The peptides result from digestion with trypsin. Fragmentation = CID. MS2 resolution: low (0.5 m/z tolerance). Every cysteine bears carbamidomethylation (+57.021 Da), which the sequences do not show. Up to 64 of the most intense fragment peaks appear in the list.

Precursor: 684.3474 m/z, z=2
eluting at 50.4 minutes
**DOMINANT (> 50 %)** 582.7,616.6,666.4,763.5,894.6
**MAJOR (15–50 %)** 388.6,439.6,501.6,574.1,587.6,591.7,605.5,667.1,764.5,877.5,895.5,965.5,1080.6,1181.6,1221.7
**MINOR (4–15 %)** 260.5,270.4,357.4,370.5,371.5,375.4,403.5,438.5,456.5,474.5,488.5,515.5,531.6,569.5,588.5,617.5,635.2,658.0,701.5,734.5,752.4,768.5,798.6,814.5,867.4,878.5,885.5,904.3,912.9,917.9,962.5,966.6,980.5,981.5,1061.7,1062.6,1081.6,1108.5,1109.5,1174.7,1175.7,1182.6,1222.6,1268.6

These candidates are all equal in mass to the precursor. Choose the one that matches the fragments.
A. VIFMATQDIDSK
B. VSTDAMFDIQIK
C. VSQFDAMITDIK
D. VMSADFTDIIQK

B - VSTDAMFDIQIK.

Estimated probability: 99%
Fragment assignments: 270.4 (b3-H2O) | 375.4 (a4) | 388.6 (y3) | 403.5 (b4) | 456.5 (b5-H2O) | 474.5 (b5 or y8-H2O++) | 501.6 (y4) | 591.7 (y10++) | 605.5 (b6) | 616.6 (y5) | 617.5 (y5 isotope) | 635.2 (y11++) | 734.5 (b7-H2O) | 752.4 (b7) | 763.5 (y6) | 764.5 (y6 isotope) | 867.4 (b8) | 877.5 (y7-NH3) | 878.5 (y7-NH3 isotope) | 894.6 (y7) | 895.5 (y7 isotope) | 962.5 (b9-H2O) | 965.5 (y8) | 966.6 (y8 isotope) | 980.5 (b9) | 981.5 (b9 isotope) | 1080.6 (y9) | 1081.6 (y9 isotope) | 1108.5 (b10) | 1109.5 (b10 isotope) | 1181.6 (y10) | 1182.6 (y10 isotope) | 1221.7 (b11) | 1222.6 (b11 isotope) | 1268.6 (y11)